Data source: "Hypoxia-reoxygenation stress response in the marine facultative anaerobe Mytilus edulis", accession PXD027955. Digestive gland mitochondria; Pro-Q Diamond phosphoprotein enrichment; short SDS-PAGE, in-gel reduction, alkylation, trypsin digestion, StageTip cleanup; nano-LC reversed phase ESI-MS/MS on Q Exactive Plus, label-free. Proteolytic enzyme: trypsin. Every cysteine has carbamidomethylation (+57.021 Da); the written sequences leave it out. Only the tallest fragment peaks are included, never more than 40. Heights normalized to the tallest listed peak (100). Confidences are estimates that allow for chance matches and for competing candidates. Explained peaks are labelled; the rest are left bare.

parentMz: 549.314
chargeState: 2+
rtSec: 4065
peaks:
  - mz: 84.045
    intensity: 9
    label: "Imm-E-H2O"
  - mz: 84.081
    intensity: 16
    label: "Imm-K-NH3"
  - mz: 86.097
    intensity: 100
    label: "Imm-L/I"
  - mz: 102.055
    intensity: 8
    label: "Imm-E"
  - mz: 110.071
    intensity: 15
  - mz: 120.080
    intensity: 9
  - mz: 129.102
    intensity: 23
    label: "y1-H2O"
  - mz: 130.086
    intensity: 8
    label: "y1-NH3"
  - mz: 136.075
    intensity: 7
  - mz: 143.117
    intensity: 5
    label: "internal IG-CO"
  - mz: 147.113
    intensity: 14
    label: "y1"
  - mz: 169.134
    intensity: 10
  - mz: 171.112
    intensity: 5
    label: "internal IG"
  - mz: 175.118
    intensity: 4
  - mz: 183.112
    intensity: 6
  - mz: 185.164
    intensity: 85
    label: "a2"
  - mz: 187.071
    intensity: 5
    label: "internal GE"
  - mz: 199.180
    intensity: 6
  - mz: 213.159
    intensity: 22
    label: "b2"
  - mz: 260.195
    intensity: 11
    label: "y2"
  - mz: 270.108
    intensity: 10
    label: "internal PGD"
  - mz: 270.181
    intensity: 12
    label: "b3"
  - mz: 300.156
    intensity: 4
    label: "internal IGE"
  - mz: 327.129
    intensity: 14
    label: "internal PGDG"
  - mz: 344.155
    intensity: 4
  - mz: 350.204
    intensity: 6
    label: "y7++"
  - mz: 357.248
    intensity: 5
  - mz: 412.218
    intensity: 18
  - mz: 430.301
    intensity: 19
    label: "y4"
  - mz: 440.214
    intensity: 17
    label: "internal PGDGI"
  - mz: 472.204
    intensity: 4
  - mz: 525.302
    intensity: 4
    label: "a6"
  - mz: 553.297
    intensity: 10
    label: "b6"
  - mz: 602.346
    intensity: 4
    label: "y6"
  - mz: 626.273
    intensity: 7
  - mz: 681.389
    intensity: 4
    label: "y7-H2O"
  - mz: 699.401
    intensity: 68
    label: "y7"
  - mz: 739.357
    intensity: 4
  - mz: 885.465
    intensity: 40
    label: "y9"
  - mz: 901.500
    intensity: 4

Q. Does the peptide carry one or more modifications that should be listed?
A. The answer is no.

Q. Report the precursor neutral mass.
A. The m/z less the proton mass (1.00728), all multiplied by 2, is 1096.613 Da.

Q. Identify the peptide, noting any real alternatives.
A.
  VIGEPGDGIIK, 0.99

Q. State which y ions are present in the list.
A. y1, y2, y4, y6, y7 and y9.

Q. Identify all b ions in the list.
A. b2, b3 and b6.